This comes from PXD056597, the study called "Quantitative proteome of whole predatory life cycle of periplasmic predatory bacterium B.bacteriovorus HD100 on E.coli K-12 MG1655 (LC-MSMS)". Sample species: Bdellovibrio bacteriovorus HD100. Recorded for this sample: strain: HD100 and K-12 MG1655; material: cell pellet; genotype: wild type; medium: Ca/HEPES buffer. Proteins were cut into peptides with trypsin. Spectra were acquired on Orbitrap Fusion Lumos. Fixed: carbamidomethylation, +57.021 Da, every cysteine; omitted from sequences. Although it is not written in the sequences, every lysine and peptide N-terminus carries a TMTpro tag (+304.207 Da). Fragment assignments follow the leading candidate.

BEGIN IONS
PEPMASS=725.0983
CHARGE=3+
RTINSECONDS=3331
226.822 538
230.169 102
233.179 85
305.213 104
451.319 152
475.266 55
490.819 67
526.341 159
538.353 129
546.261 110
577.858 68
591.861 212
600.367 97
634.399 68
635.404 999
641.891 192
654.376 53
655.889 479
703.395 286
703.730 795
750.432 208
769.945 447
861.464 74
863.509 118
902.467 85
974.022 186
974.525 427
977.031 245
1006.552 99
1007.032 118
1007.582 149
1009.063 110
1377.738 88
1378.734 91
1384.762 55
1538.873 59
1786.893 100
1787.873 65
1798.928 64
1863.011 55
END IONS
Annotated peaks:
tag ion: 305.213
y1: 451.319
b4^2: 490.819
b5^2: 526.341
y2: 538.353
b6^2: 591.861
y3: 635.404
b7^2: 655.889
y4: 750.432
b9^2: 769.945
y5: 863.509
b9: 1538.873
Proposed peptides:
1. AKATAMQIDPSK - 0.99
Modified residues: only the fixed ones
Theoretical neutral mass: 2172.2758 Da
Share of listed intensity explained: 41%
Backbone bonds with an ion: 8 of 11
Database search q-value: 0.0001
Protein: Probable lipoprotein (lemA, Q6MNN7)
Position in protein: 75-86
Order not fixed by the main ion series: A1-T4